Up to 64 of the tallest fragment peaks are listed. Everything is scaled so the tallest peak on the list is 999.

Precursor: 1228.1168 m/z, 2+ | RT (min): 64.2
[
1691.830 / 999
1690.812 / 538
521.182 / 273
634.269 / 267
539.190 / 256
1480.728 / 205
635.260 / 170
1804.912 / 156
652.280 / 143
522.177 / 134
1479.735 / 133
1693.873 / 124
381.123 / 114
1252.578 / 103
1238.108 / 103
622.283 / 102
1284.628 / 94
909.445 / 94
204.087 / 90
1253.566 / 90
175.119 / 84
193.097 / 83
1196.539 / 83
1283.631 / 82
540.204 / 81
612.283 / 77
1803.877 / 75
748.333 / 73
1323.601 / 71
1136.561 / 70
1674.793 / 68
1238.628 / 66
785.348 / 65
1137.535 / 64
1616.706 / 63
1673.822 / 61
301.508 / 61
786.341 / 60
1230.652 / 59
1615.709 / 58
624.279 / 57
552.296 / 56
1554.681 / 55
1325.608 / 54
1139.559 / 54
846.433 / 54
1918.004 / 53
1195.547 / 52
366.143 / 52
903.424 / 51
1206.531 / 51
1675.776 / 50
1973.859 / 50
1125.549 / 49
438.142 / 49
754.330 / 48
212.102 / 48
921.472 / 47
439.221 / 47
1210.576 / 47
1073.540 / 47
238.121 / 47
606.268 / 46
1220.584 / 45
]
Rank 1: [Carbamidomethyl]-YC[Carbamidomethyl]GTLLPNPVFSQNNELYLR
Chance of being right: 40%
Precursor neutral mass: 2454.219 Da
Ions assigned: 521.182 is b_4-H2O, 634.269 is b_5-H2O, 539.190 is b_4, 1480.728 is y_12 isotope, 652.280 is b_5, 1479.735 is y_12, 381.123 is b_2, 1284.628 is y_10 isotope, 175.119 is y_1, 193.097 is a_1, 1283.631 is y_10, 1136.561 is y_9, 1673.822 is y_14-NH3, 624.279 is a_5, 438.142 is b_3, 921.472 is y_7

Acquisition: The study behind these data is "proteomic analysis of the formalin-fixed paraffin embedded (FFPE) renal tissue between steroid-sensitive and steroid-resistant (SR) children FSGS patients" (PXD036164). The sample material stems from Homo sapiens. The digestion used trypsin. Fragment spectra were generated by HCD and measured on Q Exactive HF.